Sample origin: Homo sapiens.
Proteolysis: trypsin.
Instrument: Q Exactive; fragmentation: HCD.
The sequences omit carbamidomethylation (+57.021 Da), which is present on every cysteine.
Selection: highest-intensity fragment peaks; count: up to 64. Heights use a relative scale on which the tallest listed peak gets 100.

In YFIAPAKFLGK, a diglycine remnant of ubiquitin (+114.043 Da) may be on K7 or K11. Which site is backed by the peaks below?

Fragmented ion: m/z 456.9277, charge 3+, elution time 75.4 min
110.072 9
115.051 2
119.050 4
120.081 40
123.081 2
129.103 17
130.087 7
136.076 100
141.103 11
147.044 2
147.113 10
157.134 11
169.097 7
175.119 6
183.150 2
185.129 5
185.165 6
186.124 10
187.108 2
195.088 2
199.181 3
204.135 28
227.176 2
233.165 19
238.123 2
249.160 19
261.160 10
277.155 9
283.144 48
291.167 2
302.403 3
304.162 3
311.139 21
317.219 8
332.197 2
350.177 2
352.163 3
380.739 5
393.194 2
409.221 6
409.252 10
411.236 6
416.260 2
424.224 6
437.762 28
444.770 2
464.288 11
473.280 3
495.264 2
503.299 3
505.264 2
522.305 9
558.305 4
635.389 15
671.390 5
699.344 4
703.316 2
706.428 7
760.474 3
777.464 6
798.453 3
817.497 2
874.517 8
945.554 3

The site that agrees with y1 at 147.113, y2 at 204.135 and y4 at 464.288 is K7 and not K11. K7 bears the modification, and the peptide is YFIAPAK[+114.0429]FLGK.

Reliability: 99%
Interpreted peaks: 136.076 (Imm-Y); 283.144 (a2); 120.081 (Imm-F); 204.135 (y2); 437.762 (y7^2); 311.139 (b2); 233.165 (internal FI-CO); 129.103 (y1-H2O); 464.288 (y4); 157.134 (internal IA-CO); 141.103 (internal AP-CO); 147.113 (y1); 186.124 (y2-H2O); 261.160 (internal FI); 874.517 (y7); 317.219 (y3); 706.428 (y5); 130.087 (y1-NH3); 169.097 (internal AP); 777.464 (y6); 411.236 (internal PAK[+114.0429]); 424.224 (b3); 185.129 (internal IA); 671.390 (internal PAK[+114.0429]FL); 558.305 (internal PAK[+114.0429]F); 503.299 (internal K[+114.0429]FL); 945.554 (y8); 473.280 (y8^2); 332.197 (internal FIA); 187.108 (y2-NH3); 495.264 (b4)